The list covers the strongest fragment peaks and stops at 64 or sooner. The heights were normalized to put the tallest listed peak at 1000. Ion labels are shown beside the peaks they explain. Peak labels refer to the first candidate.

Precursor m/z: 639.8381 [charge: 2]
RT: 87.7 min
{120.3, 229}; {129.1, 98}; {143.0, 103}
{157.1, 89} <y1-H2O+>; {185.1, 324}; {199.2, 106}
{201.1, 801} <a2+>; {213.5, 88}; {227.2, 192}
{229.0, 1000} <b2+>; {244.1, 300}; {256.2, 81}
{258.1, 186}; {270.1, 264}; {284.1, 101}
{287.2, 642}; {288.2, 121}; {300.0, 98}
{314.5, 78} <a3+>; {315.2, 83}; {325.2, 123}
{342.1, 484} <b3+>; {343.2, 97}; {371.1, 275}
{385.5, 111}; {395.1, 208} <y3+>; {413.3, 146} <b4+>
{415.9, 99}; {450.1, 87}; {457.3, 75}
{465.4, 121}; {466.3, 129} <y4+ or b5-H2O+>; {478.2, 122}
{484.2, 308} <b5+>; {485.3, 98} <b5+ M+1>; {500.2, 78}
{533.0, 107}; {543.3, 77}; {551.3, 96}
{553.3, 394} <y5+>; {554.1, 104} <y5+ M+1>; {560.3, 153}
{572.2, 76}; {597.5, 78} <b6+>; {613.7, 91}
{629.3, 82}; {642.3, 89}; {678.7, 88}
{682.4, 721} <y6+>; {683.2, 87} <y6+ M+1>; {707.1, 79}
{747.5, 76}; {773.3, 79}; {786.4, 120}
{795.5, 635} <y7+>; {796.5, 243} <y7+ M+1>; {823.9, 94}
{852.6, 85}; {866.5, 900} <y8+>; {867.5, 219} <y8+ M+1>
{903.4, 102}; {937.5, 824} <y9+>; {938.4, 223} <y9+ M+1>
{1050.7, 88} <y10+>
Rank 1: DLIAALESAGYR, almost certain
Calculated mass: 1277.6616 Da; Precursor error: +0.1 ppm; From protein: L-threonine dehydratase (ilvA, A0A2N9AQA7); Observed mass: 1277.662 Da

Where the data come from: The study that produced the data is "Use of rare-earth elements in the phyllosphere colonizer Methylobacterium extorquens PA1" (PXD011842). The sample analysed here came from Methylorubrum extorquens PA1. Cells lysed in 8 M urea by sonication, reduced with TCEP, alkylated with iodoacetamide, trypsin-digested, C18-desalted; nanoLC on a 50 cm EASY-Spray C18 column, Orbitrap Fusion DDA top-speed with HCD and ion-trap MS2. Sample conditions: strain: PA1; material: bacterial cells. Proteins were cut into peptides with trypsin. For these measurements the instrument was Orbitrap Fusion and fragmentation was done by HCD. Low-resolution MS/MS; allow 0.5 m/z on fragment masses.